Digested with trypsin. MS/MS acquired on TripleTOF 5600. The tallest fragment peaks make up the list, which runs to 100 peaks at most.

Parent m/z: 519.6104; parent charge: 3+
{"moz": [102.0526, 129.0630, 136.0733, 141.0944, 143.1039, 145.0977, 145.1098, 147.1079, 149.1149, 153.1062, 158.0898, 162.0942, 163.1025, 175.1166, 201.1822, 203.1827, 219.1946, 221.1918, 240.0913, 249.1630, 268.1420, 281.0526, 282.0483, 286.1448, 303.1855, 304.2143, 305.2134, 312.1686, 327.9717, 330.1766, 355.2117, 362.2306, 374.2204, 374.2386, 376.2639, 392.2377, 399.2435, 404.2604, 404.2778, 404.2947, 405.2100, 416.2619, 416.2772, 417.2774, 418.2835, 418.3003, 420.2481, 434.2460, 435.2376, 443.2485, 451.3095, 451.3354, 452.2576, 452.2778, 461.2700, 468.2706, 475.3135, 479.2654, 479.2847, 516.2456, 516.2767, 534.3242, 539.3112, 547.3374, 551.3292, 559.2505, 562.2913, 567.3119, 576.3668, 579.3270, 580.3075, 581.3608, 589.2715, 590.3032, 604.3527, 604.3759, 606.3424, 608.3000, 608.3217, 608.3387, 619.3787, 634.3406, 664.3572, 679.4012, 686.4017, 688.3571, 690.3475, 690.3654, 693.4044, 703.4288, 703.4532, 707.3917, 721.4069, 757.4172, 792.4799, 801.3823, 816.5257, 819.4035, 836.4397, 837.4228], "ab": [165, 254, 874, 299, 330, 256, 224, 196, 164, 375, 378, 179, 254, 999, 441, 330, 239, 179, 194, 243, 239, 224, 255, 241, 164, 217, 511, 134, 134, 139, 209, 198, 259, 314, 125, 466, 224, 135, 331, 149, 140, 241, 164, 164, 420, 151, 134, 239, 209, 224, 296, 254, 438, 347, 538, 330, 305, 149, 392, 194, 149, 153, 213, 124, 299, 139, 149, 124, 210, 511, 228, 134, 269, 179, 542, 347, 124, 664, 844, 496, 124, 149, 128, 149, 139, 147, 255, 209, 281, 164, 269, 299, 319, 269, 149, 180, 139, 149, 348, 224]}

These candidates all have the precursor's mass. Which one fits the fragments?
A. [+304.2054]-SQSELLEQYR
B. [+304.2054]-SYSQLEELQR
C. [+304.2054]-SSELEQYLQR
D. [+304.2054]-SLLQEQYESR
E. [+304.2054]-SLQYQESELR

Answer: C

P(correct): 99%
Interpreted peaks:
- 175.1166: y1
- 136.0733: Y immonium
- 608.3217: b3
- 461.2700: b2-H2O
- 305.2134: intact tag
- 579.3270: y4
- 392.2377: b1
- 479.2847: b2
- 158.0898: y1-NH3
- 836.4397: y6
- 721.4069: b4
- 707.3917: y5
- 416.2619: y3
- 690.3654: y5-NH3
- 590.3032: b3-H2O
- 562.2913: y4-NH3
- 819.4035: y6-NH3